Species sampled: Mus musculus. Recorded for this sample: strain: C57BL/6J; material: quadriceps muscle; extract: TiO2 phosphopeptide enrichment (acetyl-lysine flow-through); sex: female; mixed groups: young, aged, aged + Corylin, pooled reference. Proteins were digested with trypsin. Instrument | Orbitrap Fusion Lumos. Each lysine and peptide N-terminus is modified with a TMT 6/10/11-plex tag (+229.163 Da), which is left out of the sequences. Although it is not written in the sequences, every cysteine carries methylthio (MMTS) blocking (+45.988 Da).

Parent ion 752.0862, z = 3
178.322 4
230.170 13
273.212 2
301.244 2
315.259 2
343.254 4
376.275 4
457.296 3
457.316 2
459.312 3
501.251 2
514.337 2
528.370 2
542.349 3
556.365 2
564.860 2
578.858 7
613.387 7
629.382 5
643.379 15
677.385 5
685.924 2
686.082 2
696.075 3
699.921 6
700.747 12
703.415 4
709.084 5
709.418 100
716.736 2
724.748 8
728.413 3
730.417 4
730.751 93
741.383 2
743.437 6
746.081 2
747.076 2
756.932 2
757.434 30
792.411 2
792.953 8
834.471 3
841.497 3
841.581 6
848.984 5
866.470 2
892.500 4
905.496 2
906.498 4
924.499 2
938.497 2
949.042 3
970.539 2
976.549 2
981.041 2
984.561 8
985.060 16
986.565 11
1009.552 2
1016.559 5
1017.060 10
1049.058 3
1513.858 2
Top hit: LNVKNEELDAM[Oxidation]M[Oxidation]K [very high]
PTMs: oxidation on M11 and oxidation on M12; Elemental formula: C88[13C]12H171N20[15N]3O30S2; Calculated mass: 2253.2317 Da; Precursor error: +2.2 ppm; Matched intensity: 44%; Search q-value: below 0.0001; Observed mass: 2253.237 Da
Ion assignments: 376.275 = y1 | 741.383 = y4 | 343.254 = b1 | 457.296 = b2 | 556.365 = b3 | 457.316 = b4^2 | 514.337 = b5^2 | 578.858 = b6^2 | 643.379 = b7^2 | 699.921 = b8^2 | 1513.858 = b9 | 757.434 = b9^2 | 792.953 = b10^2 | 866.470 = b11^2 | 459.312 = y2-CH4SO | 677.385 = y4-CH4SO | 792.411 = y5-CH4SO | 905.496 = y6-CH4SO | 315.259 = a1 | 528.370 = a3 | 730.751 = prec-CH4SO^3 | 746.081 = prec-H2O^3 | 230.170 = intact tag